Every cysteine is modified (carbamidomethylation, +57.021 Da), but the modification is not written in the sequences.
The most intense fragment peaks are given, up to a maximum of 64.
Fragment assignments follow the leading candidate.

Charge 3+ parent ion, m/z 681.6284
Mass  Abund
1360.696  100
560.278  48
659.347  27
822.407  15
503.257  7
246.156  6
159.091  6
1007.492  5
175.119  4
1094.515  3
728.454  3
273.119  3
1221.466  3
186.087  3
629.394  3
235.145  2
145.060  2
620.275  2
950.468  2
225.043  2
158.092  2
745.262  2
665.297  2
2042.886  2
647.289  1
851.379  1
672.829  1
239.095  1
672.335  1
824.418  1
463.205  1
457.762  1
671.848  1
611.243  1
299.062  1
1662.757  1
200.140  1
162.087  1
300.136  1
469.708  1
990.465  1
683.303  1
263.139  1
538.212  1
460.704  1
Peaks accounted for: 175.12: y1 | 246.16: y2 | 503.26: y5 | 560.28: y6 | 659.35: y7 | 822.41: y8 | 950.47: y9 | 1007.49: y10 | 1094.52: y11 | 186.09: b2 | 1221.47: b11 | 611.24: b11^2+ | 990.47: y10-NH3 | 463.21: b5-H3PO4 | 665.30: b7-H3PO4 | 745.26: b7-H2O | 851.38: b8-H3PO4 | 469.71: b9-H3PO4^2+ | 158.09: a2 | 2042.89: precursor | 145.06: internal SG | 235.15: internal YV-CO | 263.14: internal YV | 273.12: internal SGQ | 159.09: imm(W)
Ranking:
- NAHS[+79.9663]ATTWSGQYVGGAEAR (confidence 70%)
- NAHSAT[+79.9663]TWSGQYVGGAEAR (confidence 15%)
- NAHSATT[+79.9663]WSGQYVGGAEAR (confidence 10%)
Same sequence; the site is what is uncertain.
Source protein: Streptavidin (P22629)
Taxon: Streptomyces avidinii
Measured neutral mass: 2041.863 Da

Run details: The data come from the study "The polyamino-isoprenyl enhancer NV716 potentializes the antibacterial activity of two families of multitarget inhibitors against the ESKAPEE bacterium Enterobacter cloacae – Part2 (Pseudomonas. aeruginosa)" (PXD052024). The sample derives from Pseudomonas aeruginosa BWHPSA046. Conditions of this sample: strain: PAO1; material: total cell lysate; extract: streptavidin enrichment of desthiobiotin-clicked proteins. Protein cleavage by trypsin. Mass spectrometer: Q Exactive Plus. Fragments with a clear isotope pattern were recalculated as singly charged ions.